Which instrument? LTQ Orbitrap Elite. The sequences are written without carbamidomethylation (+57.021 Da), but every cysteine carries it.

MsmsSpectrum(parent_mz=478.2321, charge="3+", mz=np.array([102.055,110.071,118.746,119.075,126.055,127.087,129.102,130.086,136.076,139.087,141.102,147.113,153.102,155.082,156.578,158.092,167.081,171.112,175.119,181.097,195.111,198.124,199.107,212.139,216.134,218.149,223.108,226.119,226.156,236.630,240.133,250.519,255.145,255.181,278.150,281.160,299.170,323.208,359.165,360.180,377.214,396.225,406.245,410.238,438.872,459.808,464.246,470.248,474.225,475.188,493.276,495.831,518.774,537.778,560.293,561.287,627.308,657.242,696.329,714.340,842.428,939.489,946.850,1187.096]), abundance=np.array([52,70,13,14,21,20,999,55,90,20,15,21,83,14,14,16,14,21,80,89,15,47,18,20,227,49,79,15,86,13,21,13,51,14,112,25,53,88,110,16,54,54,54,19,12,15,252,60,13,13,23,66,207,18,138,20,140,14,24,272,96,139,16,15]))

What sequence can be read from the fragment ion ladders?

From precursor m/z 478.2321 and charge 3+, the neutral mass comes to 1431.674 Da.

y-ion ladder, read starting at the C-terminus, from H2O plus a proton (19.018):
y1 175.119: +156.101 = R
y3 377.214: +202.095 = a gap, perhaps A + M, or T + T
y4 464.246: +87.032 = S
y5 627.308: +163.062 = Y
y6 714.340: +87.032 = S
y7 842.428: +128.088 = K
y8 939.489: +97.061 = P
Delta (MH+ - last y): 493.19 = a gap (residues unknown)

Putting the steps together: [493.19 Da]PKSYS[202.095 Da]R. This is not a full sequence.

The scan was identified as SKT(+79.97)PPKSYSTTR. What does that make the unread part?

SKT(+79.97)P weighs 493.194, for the gap of 493.19.
TT weighs 202.095, for the gap of 202.095.
The whole peptide comes to 1431.676 Da, against 1431.674 measured.

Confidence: confident
Labelled peaks:
175.119  y1
377.214  y3
464.246  y4
627.308  y5
714.340  y6
842.428  y7
939.489  y8
470.248  y8++
518.774  y9++
216.134  b2
360.180  b6++
158.092  y1-NH3
696.329  y6-H2O
560.293  y10-H3PO4++
198.124  b2-H2O
199.107  b2-NH3
299.170  b3-H3PO4
396.225  b4-H3PO4
493.276  b5-H3PO4
195.111  int. PP
226.156  int. PK
323.208  int. PPK
410.238  int. PPKS
136.076  immonium Y